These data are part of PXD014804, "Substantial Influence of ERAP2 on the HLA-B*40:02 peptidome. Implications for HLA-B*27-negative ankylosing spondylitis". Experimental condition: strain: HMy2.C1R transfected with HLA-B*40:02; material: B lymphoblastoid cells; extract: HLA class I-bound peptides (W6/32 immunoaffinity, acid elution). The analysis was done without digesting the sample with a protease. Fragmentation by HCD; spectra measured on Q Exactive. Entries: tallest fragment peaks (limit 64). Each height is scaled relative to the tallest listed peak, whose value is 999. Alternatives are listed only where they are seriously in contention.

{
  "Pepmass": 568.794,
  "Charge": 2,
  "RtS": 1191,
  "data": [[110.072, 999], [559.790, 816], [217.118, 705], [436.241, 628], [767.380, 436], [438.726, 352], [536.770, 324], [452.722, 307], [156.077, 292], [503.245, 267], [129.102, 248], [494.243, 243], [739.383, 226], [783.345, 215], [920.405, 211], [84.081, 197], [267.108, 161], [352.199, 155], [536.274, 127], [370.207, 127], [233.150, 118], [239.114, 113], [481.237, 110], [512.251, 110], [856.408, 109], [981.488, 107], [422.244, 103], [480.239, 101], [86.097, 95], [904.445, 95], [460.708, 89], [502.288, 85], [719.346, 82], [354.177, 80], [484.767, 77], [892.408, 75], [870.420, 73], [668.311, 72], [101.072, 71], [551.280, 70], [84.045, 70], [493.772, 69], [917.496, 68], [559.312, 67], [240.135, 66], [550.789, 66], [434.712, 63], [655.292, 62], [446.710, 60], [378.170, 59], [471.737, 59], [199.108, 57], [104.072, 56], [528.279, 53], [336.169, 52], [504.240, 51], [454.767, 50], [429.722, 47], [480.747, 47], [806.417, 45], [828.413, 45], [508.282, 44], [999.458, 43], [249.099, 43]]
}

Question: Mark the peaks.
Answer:
- Imm-E-H2O, 84.045
- Imm-L/I, 86.097
- Imm-H, 110.072
- y2+, 233.150
- y3-H2O+, 352.199
- y3+, 370.207
- b8++, 452.722
- b9-H2O++, 494.243
- b9++, 503.245
- parent-H2O++, 559.790
- b6+, 668.311
- a7+, 739.383
- b7+, 767.380
- b8+, 904.445

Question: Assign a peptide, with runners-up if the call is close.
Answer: REGHTSVHTL (99%)

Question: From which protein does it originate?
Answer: Mitochondrial inner membrane m-AAA protease component paraplegin (SPG7, Q9UQ90), residues 534 to 543.

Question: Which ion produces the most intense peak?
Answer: The identity of the m/z 110.072 peak is Imm-H: the immonium ion of histidine.

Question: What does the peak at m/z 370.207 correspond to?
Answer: m/z 370.207 is y3+: the last 3 residues (HTL), charge 1+.